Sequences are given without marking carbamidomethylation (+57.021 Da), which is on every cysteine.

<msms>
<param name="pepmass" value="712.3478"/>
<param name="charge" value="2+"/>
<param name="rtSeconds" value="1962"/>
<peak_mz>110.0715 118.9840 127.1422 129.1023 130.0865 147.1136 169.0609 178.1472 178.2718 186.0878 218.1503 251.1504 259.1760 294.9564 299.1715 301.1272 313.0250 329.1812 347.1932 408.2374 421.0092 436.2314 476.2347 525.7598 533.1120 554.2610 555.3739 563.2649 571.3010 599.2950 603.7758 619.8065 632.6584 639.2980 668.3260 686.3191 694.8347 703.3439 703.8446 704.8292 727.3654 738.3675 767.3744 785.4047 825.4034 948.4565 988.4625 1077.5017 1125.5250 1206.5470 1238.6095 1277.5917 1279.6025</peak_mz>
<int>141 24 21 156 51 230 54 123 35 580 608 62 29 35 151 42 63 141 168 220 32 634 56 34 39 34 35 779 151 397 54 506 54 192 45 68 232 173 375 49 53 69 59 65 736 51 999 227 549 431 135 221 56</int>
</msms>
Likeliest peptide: GQLHYSVYEEAK
Confidence in the match: 99%
Formula: C64H94N16O21
Precursor mass error: +2.2 ppm
From protein: Protocadherin alpha-12 (PCDHA12, Q9UN75)
Location: 29-40
Taxon: Homo sapiens
Marked peaks: 110.0715 -> imm(H), 129.1023 -> y(1)-H2O+, 130.0865 -> y(1)-NH3+, 147.1136 -> y(1)+, 169.0609 -> b(2)-NH3+, 186.0878 -> b(2)+, 218.1503 -> y(2)+, 251.1504 -> int(LH), 299.1715 -> b(3)+, 329.1812 -> y(3)-H2O+, 347.1932 -> y(3)+, 408.2374 -> a(4)+, 436.2314 -> b(4)+, 476.2347 -> y(4)+, 554.2610 -> y(9)-H2O++, 563.2649 -> y(9)++, 571.3010 -> a(5)+, 599.2950 -> b(5)+, 603.7758 -> b(10)++, 619.8065 -> y(10)++, 639.2980 -> y(5)+, 686.3191 -> b(6)+, 703.3439 -> precursor-H2O++, 738.3675 -> y(6)+, 825.4034 -> y(7)+, 948.4565 -> b(8)+, 988.4625 -> y(8)+, 1077.5017 -> b(9)+, 1125.5250 -> y(9)+, 1206.5470 -> b(10)+, 1238.6095 -> y(10)+, 1277.5917 -> b(11)+

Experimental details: The sample under study is from Homo sapiens. Spectra were acquired by HCD fragmentation.